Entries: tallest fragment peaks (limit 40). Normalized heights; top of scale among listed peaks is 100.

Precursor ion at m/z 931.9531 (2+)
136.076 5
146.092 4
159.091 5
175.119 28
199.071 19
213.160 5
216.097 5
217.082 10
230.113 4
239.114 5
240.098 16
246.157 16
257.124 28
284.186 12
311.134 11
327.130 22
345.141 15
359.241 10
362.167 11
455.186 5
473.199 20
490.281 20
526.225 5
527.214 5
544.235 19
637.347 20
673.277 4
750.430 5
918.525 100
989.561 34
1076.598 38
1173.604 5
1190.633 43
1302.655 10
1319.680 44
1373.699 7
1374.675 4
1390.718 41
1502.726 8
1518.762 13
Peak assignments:
* 175.119 = y(1)
* 199.071 = b(2)-H2O
* 217.082 = b(2)
* 230.113 = int. TQ
* 246.157 = y(2)
* 257.124 = int. QQ
* 327.130 = b(3)-H2O
* 345.141 = b(3)
* 359.241 = y(3)
* 455.186 = b(4)-H2O
* 473.199 = b(4)
* 490.281 = y(4)
* 526.225 = b(5)-H2O
* 527.214 = b(5)-NH3
* 544.235 = b(5)
* 637.347 = y(5)
* 673.277 = b(6)
* 750.430 = y(6)
* 918.525 = y(8)
* 989.561 = y(9)
* 1076.598 = y(10)
* 1173.604 = y(11)-NH3
* 1190.633 = y(11)
* 1302.655 = y(12)-NH3
* 1319.680 = y(12)
* 1373.699 = y(13)-NH3
* 1390.718 = y(13)
* 1518.762 = y(14)
Interpretation: DTQQAENSAPALFMLAR
Match confidence: confident
Runners-up: none in contention
Molecular formula: C79H127N23O27S
Monoisotopic mass: 1861.8992 Da
Mass error: -4.1 ppm
Matched intensity: 87%
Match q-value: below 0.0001
Source protein: Tetratricopeptide repeat protein (MXAN_2465, Q1D9I8)
Protein positions: 219-235
Species: Myxococcus xanthus
Precursor neutral mass: 1861.892 Da
Residues the ladder does not order: D1-T2, P10-A11

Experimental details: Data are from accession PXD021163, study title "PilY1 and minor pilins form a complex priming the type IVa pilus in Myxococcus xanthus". Sample source (organism): Myxococcus xanthus DK 1622. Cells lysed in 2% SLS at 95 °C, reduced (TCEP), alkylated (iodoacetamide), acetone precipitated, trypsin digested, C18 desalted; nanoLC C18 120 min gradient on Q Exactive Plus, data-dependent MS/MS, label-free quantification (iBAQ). Recorded for this sample: strain: DK1622 derivative. Cleaved with trypsin.